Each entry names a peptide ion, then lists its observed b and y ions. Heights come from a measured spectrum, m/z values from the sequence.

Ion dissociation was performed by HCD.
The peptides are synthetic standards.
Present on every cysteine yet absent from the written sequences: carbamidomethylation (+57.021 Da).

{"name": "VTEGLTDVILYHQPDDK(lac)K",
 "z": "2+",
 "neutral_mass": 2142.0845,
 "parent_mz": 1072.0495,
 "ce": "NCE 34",
 "msms": [[147.113,9,"y1"],[201.123,19,"b2"],[330.166,5,"b3"],[347.229,51,"y2"],[387.187,21,"b4"],[462.256,13,"y3"],[500.271,7,"b5"],[577.283,5,"y4"],[601.319,4,"b6"],[608.304,2,"y9^2+"],[664.846,2,"y10^2+"],[674.336,100,"y5"],[714.380,2,"y11^2+"],[716.346,16,"b7"],[802.394,9,"y6"],[815.415,8,"b8"],[907.470,2,"y15^2+"],[928.499,5,"b9"],[939.453,35,"y7"],[1041.583,2,"b10"],[1102.516,33,"y8"],[1215.600,35,"y9"],[1328.684,26,"y10"],[1341.705,5,"b12"],[1427.753,8,"y11"],[1469.763,4,"b13"],[1542.780,10,"y12"],[1643.828,17,"y13"]]}

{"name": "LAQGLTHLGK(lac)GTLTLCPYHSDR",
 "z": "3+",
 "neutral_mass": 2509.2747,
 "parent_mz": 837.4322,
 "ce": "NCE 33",
 "msms": [[175.119,26,"y1"],[185.128,12,"b2"],[257.622,4,"y4^2+"],[290.146,2,"y2"],[313.187,7,"b3"],[339.154,2,"y5^2+"],[370.208,6,"b4"],[377.178,16,"y3"],[387.680,14,"y6^2+"],[483.293,3,"b5"],[514.237,16,"y4"],[546.314,4,"b10^2+"],[574.825,3,"b11^2+"],[584.340,2,"b6"],[625.349,3,"b12^2+"],[677.300,10,"y5"],[681.891,2,"b13^2+"],[721.399,6,"b7"],[732.414,5,"b14^2+"],[774.353,100,"y6"],[834.483,10,"b8"],[891.505,3,"b9"],[1091.621,6,"b10"],[1148.642,3,"b11"],[1249.690,6,"b12"],[1362.774,2,"b13"],[1419.669,4,"y12"],[1463.822,3,"b14"],[1576.906,3,"b15"],[1676.806,2,"y14"]]}

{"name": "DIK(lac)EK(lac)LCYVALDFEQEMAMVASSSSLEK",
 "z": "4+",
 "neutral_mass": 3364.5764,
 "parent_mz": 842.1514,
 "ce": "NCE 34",
 "msms": [[147.113,69,"y1"],[229.118,36,"b2"],[276.155,34,"y2"],[379.700,20,"b5^2+"],[389.239,18,"y3"],[429.234,84,"b3"],[436.242,21,"b6^2+"],[476.271,16,"y4"],[555.279,11,"y11^2+"],[558.277,41,"b4"],[563.304,17,"y5"],[597.789,11,"b8^2+"],[650.336,19,"y6"],[666.324,9,"b15^3+"],[737.368,49,"y7"],[758.393,100,"b5"],[808.405,41,"y8"],[853.400,58,"b20^3+"],[871.477,85,"b6"]]}

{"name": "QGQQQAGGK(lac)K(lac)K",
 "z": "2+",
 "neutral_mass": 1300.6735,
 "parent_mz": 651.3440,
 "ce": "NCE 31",
 "msms": [[147.113,37,"y1"],[186.087,20,"b2"],[314.146,44,"b3"],[331.198,2,"y5^2+"],[347.229,41,"y2"],[366.716,1,"y6^2+"],[430.745,1,"y7^2+"],[442.204,15,"b4"],[478.233,3,"b9^2+"],[547.345,12,"y3"],[558.804,1,"y9^2+"],[570.263,12,"b5"],[587.315,26,"y10^2+"],[604.366,28,"y4"],[641.300,1,"b6"],[661.388,100,"y5"],[732.425,91,"y6"],[755.343,1,"b8"],[860.484,40,"y7"],[988.542,12,"y8"],[1116.601,4,"y9"],[1155.575,1,"b10"],[1173.622,2,"y10"]]}

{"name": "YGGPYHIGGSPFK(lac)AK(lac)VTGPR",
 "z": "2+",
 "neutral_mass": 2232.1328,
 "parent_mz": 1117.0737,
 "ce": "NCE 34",
 "msms": [[175.119,6,"y1"],[272.172,4,"y2"],[278.114,3,"b3"],[329.193,5,"y3"],[375.166,4,"b4"],[430.241,6,"y4"],[529.309,5,"y5"],[675.289,39,"b6"],[729.425,5,"y6"],[788.373,21,"b7"],[800.462,9,"y7"],[848.462,9,"y15^2+"],[978.521,2,"y17^2+"],[989.448,7,"b10"],[1000.579,5,"y8"],[1244.700,21,"y10"],[1331.732,8,"y11"],[1388.753,17,"y12"],[1445.775,100,"y13"],[1558.859,37,"y14"],[1695.918,6,"y15"]]}

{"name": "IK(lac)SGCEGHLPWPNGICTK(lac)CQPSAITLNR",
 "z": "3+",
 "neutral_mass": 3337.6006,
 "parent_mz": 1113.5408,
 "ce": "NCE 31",
 "msms": [[175.119,13,"y1"],[289.162,10,"y2"],[309.649,1,"b5^2+"],[314.207,37,"b2"],[401.239,9,"b3"],[402.246,17,"y3"],[503.294,34,"y4"],[616.378,9,"y5"],[687.415,9,"y6"],[730.880,4,"y12^2+"],[747.334,8,"b6"],[774.447,1,"y7"],[804.356,3,"b7"],[871.500,100,"y8"],[952.969,1,"y16^2+"],[999.558,23,"y9"],[1001.496,1,"y17^2+"],[1054.499,3,"b9"],[1090.517,3,"b18^2+"],[1199.604,1,"y20^2+"],[1434.683,3,"b12"],[1441.181,2,"y24^2+"],[1469.188,2,"b25^2+"],[1605.748,1,"b14"]]}

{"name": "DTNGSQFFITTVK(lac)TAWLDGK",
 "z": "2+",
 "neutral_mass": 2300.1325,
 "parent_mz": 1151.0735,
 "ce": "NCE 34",
 "msms": [[147.113,17,"y1"],[204.134,50,"y2"],[217.082,18,"b2"],[319.161,60,"y3"],[388.146,18,"b4"],[432.245,64,"y4"],[475.178,14,"b5"],[603.237,11,"b6"],[618.325,100,"y5"],[689.362,58,"y6"],[750.305,24,"b7"],[790.409,75,"y7"],[897.374,12,"b8"],[990.525,61,"y8"],[1089.594,23,"y9"],[1190.642,33,"y10"],[1291.689,89,"y11"],[1404.773,47,"y12"],[1551.842,29,"y13"],[1698.910,12,"y14"]]}

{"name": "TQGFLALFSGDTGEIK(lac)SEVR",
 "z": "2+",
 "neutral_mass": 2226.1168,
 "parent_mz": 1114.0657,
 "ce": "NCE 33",
 "msms": [[175.119,59,"y1"],[230.114,25,"b2"],[274.187,11,"y2"],[287.135,23,"b3"],[403.230,9,"y3"],[434.203,7,"b4"],[490.262,19,"y4"],[547.287,7,"b5"],[618.325,6,"b6"],[690.378,9,"y5"],[803.462,9,"y6"],[989.526,16,"y8"],[1090.574,47,"y9"],[1205.601,15,"y10"],[1262.622,45,"y11"],[1349.654,87,"y12"],[1496.723,100,"y13"],[1609.807,54,"y14"],[1680.844,38,"y15"],[1793.928,12,"y16"],[1998.018,6,"y18"]]}